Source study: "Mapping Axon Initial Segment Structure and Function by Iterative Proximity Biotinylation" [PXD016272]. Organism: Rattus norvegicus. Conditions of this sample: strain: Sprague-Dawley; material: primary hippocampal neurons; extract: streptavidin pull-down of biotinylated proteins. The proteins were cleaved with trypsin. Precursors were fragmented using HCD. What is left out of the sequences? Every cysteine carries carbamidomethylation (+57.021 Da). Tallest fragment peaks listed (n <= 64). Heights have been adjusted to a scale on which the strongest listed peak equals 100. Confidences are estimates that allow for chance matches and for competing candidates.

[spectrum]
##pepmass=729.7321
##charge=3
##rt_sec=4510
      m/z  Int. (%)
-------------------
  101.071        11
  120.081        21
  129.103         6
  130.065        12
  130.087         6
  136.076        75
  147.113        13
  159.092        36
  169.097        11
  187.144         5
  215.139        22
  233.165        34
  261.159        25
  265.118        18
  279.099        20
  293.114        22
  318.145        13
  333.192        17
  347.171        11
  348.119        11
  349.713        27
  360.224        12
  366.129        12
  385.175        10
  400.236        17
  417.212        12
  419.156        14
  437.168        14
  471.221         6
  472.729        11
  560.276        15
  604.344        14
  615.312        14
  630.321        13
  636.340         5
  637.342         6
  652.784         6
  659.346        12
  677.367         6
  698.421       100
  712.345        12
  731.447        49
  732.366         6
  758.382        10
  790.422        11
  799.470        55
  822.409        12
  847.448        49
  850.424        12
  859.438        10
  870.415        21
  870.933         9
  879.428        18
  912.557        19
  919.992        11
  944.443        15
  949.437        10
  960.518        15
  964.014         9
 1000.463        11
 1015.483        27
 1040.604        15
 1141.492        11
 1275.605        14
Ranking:
1. FLPGYVGGVQEGAITPAGIVNK (90%)
Calculated mass: 2186.1736 Da
Share of listed intensity explained: 47%
Protein match: 7-dehydrocholesterol reductase (Dhcr7, Q9Z2Z8)
Location: 117-138
Order taken from the database: F1-L2, P3-V6, G7-E11, G12-A13, P16-I19, V20-N21
Annotation: immonium Q at 101.07 | immonium F at 120.08 | y1-H2O at 129.10 | y1-NH3 at 130.09 | immonium Y at 136.08 | y1 at 147.11 | internal PA at 169.10 | internal IT-CO at 187.14 | internal IT at 215.14 | a2 at 233.17 | b2 at 261.16 | internal PGY at 318.15 | y7²⁺ at 349.71 | y3 at 360.22 | y8²⁺ at 400.24 | internal PGYV at 417.21 | b5-H2O at 560.28 | b6-H2O at 659.35 | b6 at 677.37 | y7 at 698.42 | y8 at 799.47 | y9 at 912.56 | y20²⁺ at 964.01 | y11 at 1040.60